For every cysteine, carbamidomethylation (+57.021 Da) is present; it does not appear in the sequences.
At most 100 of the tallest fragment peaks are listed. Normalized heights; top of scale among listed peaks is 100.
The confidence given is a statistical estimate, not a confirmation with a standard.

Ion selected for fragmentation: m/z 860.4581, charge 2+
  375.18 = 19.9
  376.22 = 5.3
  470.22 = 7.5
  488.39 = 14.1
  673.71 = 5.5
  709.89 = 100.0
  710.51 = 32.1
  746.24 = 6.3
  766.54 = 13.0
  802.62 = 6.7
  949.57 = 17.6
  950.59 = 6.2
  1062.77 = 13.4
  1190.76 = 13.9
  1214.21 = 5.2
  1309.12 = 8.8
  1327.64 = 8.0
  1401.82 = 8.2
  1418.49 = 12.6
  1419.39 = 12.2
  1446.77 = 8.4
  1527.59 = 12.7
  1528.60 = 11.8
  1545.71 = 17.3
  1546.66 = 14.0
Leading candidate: STIPMQLFENALTVR - 99%
Mods: none; Molecular formula: C76H126N20O23S; Calculated monoisotopic mass: 1718.9025 Da; Precursor mass error: -0.5 ppm; Bonds covered: 10 of 14; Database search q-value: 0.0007; Neutral mass: 1718.902 Da
Peak assignments: 709.89 [y12^2]; 375.18 [y3]; 949.57 [y8]; 1545.71 [b14]; 488.39 [y4]; 1546.66 [b14+i]; 1190.76 [y10]; 1062.77 [y9]; 766.54 [y13^2]; 1446.77 [b13]; 1401.82 [y12-NH3]; 1327.64 [b12-H2O]; 470.22 [y4-H2O]; 802.62 [y7]; 950.59 [y8+i]; 376.22 [y3+i]

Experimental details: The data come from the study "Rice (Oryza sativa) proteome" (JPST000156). The sample was obtained from Oryza sativa. Conditions of this sample: material: undifferentiated cultured cells; extract: tryptic digest. Protease: trypsin. The instrument was LTQ Orbitrap. Fragments were measured at unit resolution, so match them within 0.5 m/z.